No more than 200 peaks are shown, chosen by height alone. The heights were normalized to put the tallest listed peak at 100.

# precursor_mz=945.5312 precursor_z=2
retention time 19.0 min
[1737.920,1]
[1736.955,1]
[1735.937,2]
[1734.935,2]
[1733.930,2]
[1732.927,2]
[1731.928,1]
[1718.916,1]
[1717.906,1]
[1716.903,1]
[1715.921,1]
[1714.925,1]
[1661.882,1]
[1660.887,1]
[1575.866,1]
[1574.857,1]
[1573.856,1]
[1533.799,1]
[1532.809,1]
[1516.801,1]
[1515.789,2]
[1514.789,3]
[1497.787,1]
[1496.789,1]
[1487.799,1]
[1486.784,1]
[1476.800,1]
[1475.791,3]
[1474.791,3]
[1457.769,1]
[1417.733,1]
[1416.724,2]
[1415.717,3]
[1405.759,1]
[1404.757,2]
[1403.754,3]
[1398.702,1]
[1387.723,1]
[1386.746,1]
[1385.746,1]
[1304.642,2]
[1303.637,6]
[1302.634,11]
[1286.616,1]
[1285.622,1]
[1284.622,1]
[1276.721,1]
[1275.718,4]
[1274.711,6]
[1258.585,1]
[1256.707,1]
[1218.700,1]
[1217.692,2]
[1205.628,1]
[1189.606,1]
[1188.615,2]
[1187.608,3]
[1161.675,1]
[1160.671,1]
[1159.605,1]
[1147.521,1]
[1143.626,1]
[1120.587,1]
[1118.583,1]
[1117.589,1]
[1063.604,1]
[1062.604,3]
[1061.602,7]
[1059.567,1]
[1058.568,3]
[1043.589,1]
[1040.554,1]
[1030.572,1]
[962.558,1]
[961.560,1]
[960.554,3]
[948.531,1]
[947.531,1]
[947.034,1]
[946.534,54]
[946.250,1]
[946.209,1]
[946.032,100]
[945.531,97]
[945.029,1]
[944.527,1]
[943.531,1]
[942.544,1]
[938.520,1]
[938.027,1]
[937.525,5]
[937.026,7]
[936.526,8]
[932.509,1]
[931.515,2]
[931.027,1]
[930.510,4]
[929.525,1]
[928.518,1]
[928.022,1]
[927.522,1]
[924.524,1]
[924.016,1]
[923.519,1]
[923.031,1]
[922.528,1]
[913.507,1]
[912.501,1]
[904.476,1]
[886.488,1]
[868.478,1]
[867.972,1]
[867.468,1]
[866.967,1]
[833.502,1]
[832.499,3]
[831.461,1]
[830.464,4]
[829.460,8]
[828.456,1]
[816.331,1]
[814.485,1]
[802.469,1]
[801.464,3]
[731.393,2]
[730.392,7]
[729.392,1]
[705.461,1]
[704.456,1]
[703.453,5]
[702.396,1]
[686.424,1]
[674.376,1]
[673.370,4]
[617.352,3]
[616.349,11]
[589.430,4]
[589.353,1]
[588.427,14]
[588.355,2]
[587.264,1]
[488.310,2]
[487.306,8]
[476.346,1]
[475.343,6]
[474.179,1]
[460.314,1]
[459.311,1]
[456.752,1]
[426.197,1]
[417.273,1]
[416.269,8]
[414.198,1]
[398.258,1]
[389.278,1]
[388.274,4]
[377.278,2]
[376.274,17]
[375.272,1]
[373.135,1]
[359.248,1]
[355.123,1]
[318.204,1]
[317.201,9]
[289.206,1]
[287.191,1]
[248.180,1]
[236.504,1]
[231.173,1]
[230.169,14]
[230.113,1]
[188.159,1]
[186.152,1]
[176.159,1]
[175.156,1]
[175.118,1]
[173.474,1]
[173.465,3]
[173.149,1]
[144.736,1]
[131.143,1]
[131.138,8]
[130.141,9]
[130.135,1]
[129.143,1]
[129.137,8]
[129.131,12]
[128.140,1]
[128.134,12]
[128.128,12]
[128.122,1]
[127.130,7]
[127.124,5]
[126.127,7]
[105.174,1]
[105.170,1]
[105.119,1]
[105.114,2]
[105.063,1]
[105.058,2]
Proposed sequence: (+229.16)-SVAEGGVTQEDLVK(+229.16)
Estimated probability: 0.99
Modified residues: a TMT 6/10/11-plex tag on the N-terminus and a TMT 6/10/11-plex tag on K14; Calculated mass: 1889.0512 Da; Precursor error: -1.7 ppm; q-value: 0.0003; From protein: Cytochrome b-c1 complex subunit 2, mitochondrial (CTHT_0007240, G0RYM7); Protein positions: 358-371; Taxon: Chaetomium thermophilum; Precursor neutral mass: 1889.048 Da
Ion assignments: 946.032 prec^2+ isotope, 945.531 prec^2+, 946.534 prec^2+ 2nd isotope, 376.274 y1, 230.169 intact tag, 588.427 y3, 128.134 reporter, 128.128 reporter, 129.131 reporter, 616.349 b4, 1302.634 b11, 317.201 b1, 130.141 reporter, 829.460 b7, 416.269 b2, 131.138 reporter, 129.137 reporter, 487.306 b3, 936.526 prec-H2O^2+, 127.130 reporter, 1061.602 y7, 937.026 prec-H2O^2+ isotope, 730.392 b6, 126.127 reporter, 1274.711 y10, 1303.637 b11 isotope, 475.343 y2, 937.525 prec-H2O^2+ 2nd isotope, 127.124 reporter, 703.453 y4, 1275.718 y10 isotope, 589.430 y3 isotope, 930.510 b8, 830.464 b7 isotope, 673.370 b5, 388.274 a2, 1474.791 y12, 1062.604 y7 isotope, 1415.717 b12, 1514.789 b13, 801.464 a7, 832.499 y5, 1475.791 y12 isotope, 1403.754 y11, 960.554 y6, 1187.608 b10, 1058.568 b9, 617.352 b4 isotope, 377.278 y1 isotope, 1515.789 b13 isotope, 1416.724 b12 isotope, 1304.642 b11 2nd isotope, 588.355 a4, 931.515 b8 isotope, 1404.757 y11 isotope, 731.393 b6 isotope, 1217.692 y9, 1188.615 b10 isotope, 488.310 b3 isotope, 947.034 prec^2+ 3rd isotope, 289.206 a1, 459.311 a3, 417.273 b2 isotope, 1516.801 b13 2nd isotope, 1476.800 y12 2nd isotope, 1160.671 y8, 961.560 y6 isotope, 943.531 y6-NH3, 704.456 y4 isotope, 1417.733 b12 2nd isotope, 1276.721 y10 2nd isotope, 474.179 int TQED, 1059.567 b9 isotope, 833.502 y5 isotope, 802.469 a7 isotope, 231.173 intact tag isotope, 674.376 b5 isotope, 398.258 b2-H2O, 1573.856 y13, 1574.857 y13 isotope, 938.027 prec-H2O^2+ 3rd isotope, 476.346 y2 isotope, 1218.700 y9 isotope, 1385.746 y11-H2O, 1063.604 y7 2nd isotope, 1284.622 b11-H2O, 912.501 b8-H2O, 1405.759 y11 2nd isotope, 1387.723 a12, 702.396 a6, 318.204 b1 isotope, 130.135 reporter, 944.527 y6-NH3 isotope, 230.113 int TQ, 831.461 b7 2nd isotope, 1040.554 b9-H2O, 814.485 y5-H2O, 1030.572 a9, 1161.675 y8 isotope, 1285.622 b11-H2O isotope, 1486.784 a13, 1043.589 y7-H2O, 373.135 int QED, 1575.866 y13 2nd isotope, 942.544 y6-H2O, 1386.746 y11-H2O isotope, 1256.707 y10-H2O, 389.278 a2 isotope, 1487.799 a13 isotope, 1457.769 y12-NH3, 913.507 b8-H2O isotope, 128.140 reporter, 359.248 y1-NH3, 1496.789 b13-H2O, 1286.616 b11-H2O 2nd isotope, 589.353 a4 isotope, 128.122 reporter, 129.143 reporter, 131.143 reporter, 705.461 y4 2nd isotope, 1159.605 a10, 962.558 y6 2nd isotope, 686.424 y4-NH3, 1497.787 b13-H2O isotope, 460.314 a3 isotope, 729.392 y12-NH3^2+, 1398.702 b12-NH3, 355.123 int QED-H2O

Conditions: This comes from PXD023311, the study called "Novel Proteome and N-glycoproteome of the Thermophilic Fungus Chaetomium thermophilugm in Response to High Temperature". Sample from Thermochaetoides thermophila. Conditions of this sample: strain: CGMCC 3.17990; material: mycelium; medium: CCM medium; time: 3 days growth; temperature: 30, 50 and 55 °C mixed in one TMT set; fraction: 7. Protease used: trypsin. Fragmentation was carried out by HCD, with Q Exactive Plus as the instrument.